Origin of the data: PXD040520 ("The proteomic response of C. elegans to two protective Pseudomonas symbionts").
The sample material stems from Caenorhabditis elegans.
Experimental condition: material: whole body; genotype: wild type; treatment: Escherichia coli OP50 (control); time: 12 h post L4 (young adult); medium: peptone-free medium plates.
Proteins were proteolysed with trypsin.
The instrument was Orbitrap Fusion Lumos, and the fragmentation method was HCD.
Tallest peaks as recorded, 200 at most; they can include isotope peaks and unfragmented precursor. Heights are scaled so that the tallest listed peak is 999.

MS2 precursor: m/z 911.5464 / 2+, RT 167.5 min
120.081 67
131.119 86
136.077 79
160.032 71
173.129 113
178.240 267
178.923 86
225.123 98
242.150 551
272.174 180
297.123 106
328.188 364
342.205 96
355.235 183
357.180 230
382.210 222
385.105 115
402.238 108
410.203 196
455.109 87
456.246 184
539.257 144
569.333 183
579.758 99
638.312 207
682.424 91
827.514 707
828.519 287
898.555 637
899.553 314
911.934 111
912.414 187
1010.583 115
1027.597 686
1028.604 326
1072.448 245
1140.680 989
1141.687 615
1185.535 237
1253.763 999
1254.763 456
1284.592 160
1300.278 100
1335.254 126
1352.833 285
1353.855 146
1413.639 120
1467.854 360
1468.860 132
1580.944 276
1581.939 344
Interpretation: IQLDVILEAPFIVVPR [high, 99%]
Formula: C87H144N20O22; Precursor error: +1.0 ppm; Taxon: Caenorhabditis elegans; Measured neutral mass: 1821.078 Da; Residues the ladder does not order: I1-Q2, P10-V14, P15-R16
Peaks accounted for:
  272.174 y2
  827.514 y7
  898.555 y8
  1027.597 y9
  1140.680 y10
  1253.763 y11
  1352.833 y12
  1467.854 y13
  1580.944 y14
  242.150 b2
  355.235 b3
  569.333 b5
  225.123 b2-NH3
  328.188 int. LDV
  357.180 int. QLD
  456.246 int. QLDV
  120.081 imm. F
  828.519 y7 13C
  899.553 y8 13C
  1028.604 y9 13C
  1141.687 y10 13C
  1254.763 y11 13C
  1468.860 y13 13C
  1581.939 y14 13C